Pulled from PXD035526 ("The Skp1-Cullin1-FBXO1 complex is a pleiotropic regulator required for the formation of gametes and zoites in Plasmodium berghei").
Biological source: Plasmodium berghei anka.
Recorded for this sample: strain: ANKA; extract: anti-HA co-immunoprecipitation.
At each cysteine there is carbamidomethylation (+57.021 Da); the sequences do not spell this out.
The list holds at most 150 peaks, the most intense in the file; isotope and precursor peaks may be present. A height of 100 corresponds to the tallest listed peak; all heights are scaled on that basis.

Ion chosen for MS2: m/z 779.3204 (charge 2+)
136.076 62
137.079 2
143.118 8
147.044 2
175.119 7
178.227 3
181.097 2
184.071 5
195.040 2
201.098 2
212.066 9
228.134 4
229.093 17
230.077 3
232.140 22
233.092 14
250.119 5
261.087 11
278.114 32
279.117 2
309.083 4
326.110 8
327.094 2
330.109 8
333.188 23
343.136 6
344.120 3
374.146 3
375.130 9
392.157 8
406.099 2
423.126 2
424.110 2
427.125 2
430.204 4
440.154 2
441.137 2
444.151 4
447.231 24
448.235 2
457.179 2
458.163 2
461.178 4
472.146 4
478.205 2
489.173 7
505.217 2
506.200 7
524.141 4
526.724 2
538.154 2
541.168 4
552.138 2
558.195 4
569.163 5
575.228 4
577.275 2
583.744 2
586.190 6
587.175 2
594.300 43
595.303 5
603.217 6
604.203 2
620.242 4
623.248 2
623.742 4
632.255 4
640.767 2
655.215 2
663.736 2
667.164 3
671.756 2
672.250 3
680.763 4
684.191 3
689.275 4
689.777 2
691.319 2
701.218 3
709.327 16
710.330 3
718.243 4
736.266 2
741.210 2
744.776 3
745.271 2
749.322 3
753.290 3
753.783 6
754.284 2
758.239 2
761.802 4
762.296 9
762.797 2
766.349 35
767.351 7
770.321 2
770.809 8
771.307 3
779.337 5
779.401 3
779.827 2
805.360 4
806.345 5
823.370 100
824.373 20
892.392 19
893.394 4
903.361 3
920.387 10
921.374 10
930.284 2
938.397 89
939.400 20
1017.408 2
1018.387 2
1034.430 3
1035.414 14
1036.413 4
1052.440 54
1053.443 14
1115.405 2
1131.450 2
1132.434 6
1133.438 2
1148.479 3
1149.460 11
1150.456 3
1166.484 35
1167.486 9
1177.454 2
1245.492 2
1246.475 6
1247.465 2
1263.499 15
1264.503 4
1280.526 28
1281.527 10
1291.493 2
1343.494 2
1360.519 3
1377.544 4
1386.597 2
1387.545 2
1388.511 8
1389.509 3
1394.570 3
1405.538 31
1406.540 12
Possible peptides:
1) YNNNNN(deam)GGDFNTGR	firm
Modifications: deamidation on N6; Elemental formula: C62H88N22O26; Calculated monoisotopic mass: 1556.6240 Da; Explained intensity: 74%; Cleavages seen: 13 of 13; Observed mass: 1556.626 Da
What each peak is:
136.076 Imm-Y
137.079 Imm-Y isotope
175.119 y1
201.098 NN-CO internal
229.093 NN internal
230.077 NN(deam) internal
232.140 y2
250.119 a2
261.087 b2-NH3
278.114 b2
279.117 b2 isotope
333.188 y3
343.136 NNN internal
344.120 NNN(deam) internal
374.146 b3-H2O
375.130 b3-NH3
392.157 b3
430.204 y4-NH3
447.231 y4
448.235 y4 isotope
457.179 NNNN internal
458.163 NNNN(deam) internal
478.205 a4
489.173 b4-NH3
506.200 b4
526.724 y10 2+
575.228 y11-NH3 2+
577.275 y5-NH3
583.744 y11 2+
594.300 y5
595.303 y5 isotope
603.217 b5-NH3
620.242 b5
632.255 y12-NH3 2+
640.767 y12 2+
689.275 y13-NH3 2+
689.777 y13-NH3 2+ isotope
691.319 y6-H2O
709.327 y6
710.330 y6 isotope
718.243 b6-NH3
749.322 y7-NH3
766.349 y7
767.351 y7 isotope
770.321 precursor-H2O 2+
770.809 precursor-NH3 2+
771.307 precursor-NH3 2+ isotope
805.360 y8-H2O
806.345 y8-NH3
823.370 y8
824.373 y8 isotope
920.387 y9-H2O
921.374 y9-NH3
938.397 y9
939.400 y9 isotope
1034.430 y10-H2O
1035.414 y10-NH3
1036.413 y10-NH3 isotope
1052.440 y10
1053.443 y10 isotope
1148.479 y11-H2O
1149.460 y11-NH3
1150.456 y11-NH3 isotope
1166.484 y11
1167.486 y11 isotope
1263.499 y12-NH3
1264.503 y12-NH3 isotope
1280.526 y12
1281.527 y12 isotope
1377.544 y13-NH3
1394.570 y13